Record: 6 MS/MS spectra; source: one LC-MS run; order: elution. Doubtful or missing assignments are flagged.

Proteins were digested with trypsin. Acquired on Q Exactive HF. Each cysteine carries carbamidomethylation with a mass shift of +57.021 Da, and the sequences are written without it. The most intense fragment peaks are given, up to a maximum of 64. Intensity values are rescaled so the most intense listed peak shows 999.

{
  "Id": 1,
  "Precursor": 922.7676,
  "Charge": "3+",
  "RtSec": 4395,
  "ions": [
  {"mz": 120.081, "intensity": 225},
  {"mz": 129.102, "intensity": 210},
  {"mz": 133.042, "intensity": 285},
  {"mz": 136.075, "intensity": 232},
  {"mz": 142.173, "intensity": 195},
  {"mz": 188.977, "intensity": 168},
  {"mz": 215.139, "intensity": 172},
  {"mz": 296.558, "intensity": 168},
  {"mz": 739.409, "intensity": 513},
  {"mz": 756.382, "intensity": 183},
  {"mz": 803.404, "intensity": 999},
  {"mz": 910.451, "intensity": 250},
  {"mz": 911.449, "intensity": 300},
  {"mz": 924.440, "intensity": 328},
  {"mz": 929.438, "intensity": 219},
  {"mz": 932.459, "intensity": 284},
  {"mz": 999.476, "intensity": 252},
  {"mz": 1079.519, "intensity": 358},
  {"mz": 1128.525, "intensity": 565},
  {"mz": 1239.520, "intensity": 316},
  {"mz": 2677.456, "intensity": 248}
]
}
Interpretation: AYHEQLSVAEITNACFEPANQM[Oxidation]VK (low, 55%); anything else (low, 45%)
Annotation: imm. F 120.081 | y1-H2O 129.102 | imm. C(cam) 133.042 | imm. Y 136.075 | internal IT 215.139 | y7-CH4SO 739.409 | y7 803.404 | b8-H2O 910.451 | y8 932.459 | b9 999.476 | y9 1079.519 | b10 1128.525 | y10 1239.520

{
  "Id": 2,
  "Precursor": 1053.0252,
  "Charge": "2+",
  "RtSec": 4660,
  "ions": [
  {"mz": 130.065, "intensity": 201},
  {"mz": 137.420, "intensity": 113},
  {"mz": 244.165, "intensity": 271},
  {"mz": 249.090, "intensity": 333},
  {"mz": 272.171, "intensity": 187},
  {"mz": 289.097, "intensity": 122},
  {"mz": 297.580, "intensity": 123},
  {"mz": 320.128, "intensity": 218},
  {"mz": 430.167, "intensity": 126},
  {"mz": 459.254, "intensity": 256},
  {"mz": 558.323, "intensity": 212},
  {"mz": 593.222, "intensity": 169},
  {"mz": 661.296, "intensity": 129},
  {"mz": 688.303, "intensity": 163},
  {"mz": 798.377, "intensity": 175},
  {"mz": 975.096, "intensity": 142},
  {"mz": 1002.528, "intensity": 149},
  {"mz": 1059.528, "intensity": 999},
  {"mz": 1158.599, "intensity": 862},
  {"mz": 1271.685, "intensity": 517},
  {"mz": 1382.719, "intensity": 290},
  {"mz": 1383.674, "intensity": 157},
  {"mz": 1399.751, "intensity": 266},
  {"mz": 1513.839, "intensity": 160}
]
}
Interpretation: M[Oxidation]TAGTN[Deamidated]IQIVGDDLTVTNPK (high, 90%)
Modifications: oxidation on M1 and deamidation on N6
Annotation: y2 244.165 | b2 249.090 | b3 320.128 | y4 459.254 | y5 558.323 | b6 593.222 | b7-H2O 688.303 | y9 1002.528 | y10 1059.528 | y11 1158.599 | y12 1271.685 | y13-NH3 1382.719 | y13 1399.751

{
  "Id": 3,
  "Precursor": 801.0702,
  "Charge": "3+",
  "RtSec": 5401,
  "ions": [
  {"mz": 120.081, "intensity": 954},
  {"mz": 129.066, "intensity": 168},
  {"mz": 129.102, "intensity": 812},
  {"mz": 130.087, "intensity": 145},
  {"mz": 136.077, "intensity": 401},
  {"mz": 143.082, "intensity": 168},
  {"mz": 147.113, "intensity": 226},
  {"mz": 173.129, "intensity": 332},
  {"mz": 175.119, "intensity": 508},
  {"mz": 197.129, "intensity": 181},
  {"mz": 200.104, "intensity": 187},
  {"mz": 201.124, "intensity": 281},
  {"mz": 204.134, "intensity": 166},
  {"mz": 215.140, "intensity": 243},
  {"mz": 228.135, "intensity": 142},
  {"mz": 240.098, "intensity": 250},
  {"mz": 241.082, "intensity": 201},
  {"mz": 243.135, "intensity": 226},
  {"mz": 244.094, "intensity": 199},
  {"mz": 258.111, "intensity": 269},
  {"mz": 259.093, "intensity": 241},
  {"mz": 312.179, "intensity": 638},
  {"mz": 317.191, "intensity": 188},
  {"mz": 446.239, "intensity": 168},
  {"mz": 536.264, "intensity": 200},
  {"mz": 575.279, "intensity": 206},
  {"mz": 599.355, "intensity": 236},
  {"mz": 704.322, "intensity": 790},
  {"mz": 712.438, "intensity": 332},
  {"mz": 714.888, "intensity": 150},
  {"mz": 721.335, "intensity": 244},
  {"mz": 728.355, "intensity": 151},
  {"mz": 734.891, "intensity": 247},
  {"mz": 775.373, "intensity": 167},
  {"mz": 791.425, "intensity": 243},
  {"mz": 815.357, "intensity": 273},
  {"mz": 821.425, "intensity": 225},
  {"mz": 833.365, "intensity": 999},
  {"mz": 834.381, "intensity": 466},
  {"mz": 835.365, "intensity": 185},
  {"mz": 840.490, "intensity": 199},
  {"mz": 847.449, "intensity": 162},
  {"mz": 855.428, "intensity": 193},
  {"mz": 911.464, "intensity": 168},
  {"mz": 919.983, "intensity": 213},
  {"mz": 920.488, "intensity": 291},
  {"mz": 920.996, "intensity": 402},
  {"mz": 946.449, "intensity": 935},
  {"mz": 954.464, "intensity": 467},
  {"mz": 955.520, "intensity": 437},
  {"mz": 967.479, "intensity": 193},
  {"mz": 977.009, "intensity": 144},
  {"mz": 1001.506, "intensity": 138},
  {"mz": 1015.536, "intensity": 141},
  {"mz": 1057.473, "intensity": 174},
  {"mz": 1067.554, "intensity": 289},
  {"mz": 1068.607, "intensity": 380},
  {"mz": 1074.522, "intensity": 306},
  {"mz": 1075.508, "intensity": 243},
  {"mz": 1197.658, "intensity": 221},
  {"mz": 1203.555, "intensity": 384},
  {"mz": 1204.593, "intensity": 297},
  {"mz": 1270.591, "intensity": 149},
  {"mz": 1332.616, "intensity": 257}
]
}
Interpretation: KLQTQIQDLEEQLEEEEAAR via the M+1 peak (very high, 99%)
Modifications: none
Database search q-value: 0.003
Annotation: y1 175.119 | y3 317.191 | y4 446.239 | y5 575.279 | b5 599.355 | y6 704.322 | b6 712.438 | y7-H2O 815.357 | y7 833.365 | b7 840.490 | y8 946.449 | b8 955.520 | y9-NH3 1057.473 | b9 1068.607 | y9 1074.522 | b10 1197.658 | y10 1203.555 | y11 1332.616

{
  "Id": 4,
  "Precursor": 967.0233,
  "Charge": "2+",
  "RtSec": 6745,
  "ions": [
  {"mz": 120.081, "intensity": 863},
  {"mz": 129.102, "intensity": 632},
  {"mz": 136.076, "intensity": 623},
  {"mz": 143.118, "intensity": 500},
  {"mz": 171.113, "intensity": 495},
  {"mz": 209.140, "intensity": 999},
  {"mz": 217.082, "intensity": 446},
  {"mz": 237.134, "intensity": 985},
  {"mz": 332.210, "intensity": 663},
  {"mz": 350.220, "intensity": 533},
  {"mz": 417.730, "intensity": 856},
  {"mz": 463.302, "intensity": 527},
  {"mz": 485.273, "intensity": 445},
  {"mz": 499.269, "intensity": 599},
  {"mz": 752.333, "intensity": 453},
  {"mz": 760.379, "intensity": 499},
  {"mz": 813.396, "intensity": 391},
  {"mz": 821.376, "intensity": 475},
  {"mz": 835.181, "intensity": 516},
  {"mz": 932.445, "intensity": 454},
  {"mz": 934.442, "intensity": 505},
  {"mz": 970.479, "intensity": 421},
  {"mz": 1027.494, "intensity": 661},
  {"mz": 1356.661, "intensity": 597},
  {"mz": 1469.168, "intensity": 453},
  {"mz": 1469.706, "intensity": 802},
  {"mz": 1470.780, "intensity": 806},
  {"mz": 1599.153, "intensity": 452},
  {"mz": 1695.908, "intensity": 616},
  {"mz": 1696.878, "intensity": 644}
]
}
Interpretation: HVLIILTDMSSYAEALR via the M+1 peak (moderate, 70%); anything else (very low, 30%)
Annotation: imm. Y 136.076 | a2 209.140 | b2 237.134 | b3-H2O 332.210 | b3 350.220 | b4 463.302 | y9 1027.494 | y12 1356.661 | y13 1469.706 | y15 1695.908

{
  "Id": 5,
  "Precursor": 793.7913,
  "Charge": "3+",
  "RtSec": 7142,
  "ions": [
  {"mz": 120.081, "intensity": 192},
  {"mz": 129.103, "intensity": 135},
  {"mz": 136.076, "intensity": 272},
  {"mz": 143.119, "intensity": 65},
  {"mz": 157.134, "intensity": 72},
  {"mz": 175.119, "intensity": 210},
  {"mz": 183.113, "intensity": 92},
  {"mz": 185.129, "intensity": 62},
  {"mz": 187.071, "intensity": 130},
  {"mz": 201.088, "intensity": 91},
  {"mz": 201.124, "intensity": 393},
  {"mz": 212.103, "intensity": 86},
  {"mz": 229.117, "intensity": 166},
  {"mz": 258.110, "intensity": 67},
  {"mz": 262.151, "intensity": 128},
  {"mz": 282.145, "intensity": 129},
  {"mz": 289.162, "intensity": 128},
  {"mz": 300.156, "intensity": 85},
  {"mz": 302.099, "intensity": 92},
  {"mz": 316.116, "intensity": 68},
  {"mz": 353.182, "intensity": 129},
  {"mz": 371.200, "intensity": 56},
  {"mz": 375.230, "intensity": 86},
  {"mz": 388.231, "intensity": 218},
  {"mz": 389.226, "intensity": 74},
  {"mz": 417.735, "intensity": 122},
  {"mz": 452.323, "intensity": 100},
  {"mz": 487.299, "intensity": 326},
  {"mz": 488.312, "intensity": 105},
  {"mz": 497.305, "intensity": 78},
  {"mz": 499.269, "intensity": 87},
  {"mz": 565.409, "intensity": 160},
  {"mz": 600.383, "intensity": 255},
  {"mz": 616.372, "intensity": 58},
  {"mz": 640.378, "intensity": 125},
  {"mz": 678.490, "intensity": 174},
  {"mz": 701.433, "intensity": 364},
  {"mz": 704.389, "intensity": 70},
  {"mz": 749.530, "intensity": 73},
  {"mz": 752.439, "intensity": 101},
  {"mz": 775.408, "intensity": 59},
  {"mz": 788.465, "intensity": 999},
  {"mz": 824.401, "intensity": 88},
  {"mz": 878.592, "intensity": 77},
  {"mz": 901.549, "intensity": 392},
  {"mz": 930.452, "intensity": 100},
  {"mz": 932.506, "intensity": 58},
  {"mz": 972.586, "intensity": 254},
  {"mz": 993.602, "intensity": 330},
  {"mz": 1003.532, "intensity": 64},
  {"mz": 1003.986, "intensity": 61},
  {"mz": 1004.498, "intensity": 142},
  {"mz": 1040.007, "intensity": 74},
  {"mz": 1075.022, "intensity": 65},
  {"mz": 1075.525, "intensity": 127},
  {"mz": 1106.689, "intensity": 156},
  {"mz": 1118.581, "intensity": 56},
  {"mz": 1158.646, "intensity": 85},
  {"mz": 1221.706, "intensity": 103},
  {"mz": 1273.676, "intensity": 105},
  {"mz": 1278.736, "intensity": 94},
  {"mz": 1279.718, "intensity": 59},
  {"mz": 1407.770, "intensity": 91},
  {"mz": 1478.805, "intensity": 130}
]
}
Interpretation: K[Methyl]PLVIIAEDIDGEALSTLVVNR (moderate, 80%); anything else (very low, 20%)
Annotation: internal IA-CO 157.134 | y1 175.119 | internal LS-H2O 183.113 | internal IA 185.129 | internal GE 187.071 | internal AE 201.088 | internal LS 201.124 | internal DI 229.117 | internal GEA 258.110 | y2 289.162 | internal DGE 302.099 | internal AED 316.116 | y3-NH3 371.200 | y3 388.231 | b4 452.323 | y4 487.299 | b9++ 497.305 | b5 565.409 | y5 600.383 | b6 678.490 | y6 701.433 | b13++ 704.389 | b7 749.530 | y7 788.465 | y8 901.549 | y9 972.586 | b9 993.602 | b10 1106.689 | y11 1158.646 | b11 1221.706 | y12 1273.676 | b12 1278.736 | b13 1407.770 | b14 1478.805

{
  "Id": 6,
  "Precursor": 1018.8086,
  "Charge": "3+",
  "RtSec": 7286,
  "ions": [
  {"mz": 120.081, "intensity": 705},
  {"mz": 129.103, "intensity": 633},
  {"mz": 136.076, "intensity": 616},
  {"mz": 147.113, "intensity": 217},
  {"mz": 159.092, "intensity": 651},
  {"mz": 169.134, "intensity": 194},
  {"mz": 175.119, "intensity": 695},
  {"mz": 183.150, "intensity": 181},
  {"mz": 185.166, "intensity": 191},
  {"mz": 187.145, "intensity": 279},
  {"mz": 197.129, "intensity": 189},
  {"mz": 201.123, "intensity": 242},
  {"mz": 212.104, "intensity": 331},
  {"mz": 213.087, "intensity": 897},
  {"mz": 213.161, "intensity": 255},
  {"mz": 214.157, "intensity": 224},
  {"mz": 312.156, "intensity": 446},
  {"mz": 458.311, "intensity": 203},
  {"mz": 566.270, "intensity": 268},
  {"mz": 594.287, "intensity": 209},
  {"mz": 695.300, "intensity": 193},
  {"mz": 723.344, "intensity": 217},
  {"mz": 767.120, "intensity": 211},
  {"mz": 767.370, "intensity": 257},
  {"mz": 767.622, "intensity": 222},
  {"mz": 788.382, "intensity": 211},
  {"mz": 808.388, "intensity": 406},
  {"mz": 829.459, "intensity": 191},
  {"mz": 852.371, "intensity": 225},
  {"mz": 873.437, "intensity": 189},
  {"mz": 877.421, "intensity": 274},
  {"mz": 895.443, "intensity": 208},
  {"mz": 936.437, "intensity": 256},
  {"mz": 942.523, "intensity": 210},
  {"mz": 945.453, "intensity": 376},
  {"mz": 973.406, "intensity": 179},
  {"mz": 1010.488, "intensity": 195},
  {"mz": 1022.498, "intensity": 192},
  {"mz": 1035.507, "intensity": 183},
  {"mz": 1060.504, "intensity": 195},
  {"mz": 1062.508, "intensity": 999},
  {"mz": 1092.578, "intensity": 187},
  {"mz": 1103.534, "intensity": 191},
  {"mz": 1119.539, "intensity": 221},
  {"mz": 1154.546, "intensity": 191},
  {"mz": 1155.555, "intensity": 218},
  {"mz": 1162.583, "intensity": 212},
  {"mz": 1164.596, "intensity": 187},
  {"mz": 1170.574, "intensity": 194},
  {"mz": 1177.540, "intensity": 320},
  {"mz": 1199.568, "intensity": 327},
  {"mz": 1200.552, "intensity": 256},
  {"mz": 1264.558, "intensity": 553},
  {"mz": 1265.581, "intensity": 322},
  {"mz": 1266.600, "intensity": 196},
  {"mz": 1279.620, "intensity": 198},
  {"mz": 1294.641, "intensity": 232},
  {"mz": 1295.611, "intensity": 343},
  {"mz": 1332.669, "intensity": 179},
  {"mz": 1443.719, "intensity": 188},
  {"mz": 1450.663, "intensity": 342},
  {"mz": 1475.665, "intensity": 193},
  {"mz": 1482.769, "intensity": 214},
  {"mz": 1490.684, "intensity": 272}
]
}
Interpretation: FKEPPAFGPMCDLLWSDPLEEFGNEK via the M+1 peak (high, 90%)
Modifications: only the fixed ones
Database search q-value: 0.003
Annotation: imm. F 120.081 | y1-H2O 129.103 | y1 147.113 | imm. W 159.092 | y5 594.287 | y6 723.344 | y7 852.371 | b15++ 895.443 | y9 1062.508 | y10 1177.540 | y11 1264.558 | b22-NH3++ 1295.611 | y12 1450.663 | b13 1490.684